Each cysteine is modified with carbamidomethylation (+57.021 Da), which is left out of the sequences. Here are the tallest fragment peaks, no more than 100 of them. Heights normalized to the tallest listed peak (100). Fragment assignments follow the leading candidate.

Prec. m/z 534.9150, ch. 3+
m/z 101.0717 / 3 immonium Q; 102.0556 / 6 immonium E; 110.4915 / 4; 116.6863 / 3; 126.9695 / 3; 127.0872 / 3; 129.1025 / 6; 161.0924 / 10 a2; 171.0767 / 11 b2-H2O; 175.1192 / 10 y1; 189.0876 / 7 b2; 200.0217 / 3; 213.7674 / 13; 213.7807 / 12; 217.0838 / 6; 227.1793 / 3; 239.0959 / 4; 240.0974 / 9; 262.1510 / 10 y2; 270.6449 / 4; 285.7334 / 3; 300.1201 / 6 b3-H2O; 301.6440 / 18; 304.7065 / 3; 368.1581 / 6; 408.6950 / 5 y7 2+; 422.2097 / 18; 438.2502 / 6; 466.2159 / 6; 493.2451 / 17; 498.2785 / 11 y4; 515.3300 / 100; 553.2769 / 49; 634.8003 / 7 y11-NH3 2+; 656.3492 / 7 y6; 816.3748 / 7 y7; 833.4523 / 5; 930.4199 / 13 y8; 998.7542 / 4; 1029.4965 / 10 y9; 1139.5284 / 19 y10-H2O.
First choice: TSEQQVNCGTHVSR, 99%
Mods: only the fixed ones; Formula: C62H103N23O25S; Calculated monoisotopic mass: 1601.7216 Da; Mass error: +1.0 ppm; Matched intensity: 31%; Backbone bonds with an ion: 8 of 13; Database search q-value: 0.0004; Residues whose order the peaks leave open: T1-S2, E3-Q5, G9-T10, H11-V12

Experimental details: Digestion was done with trypsin. Instrument: Q Exactive HF-X. Multiply charged fragments may be listed at their singly charged m/z, since the data were charge-deconvoluted.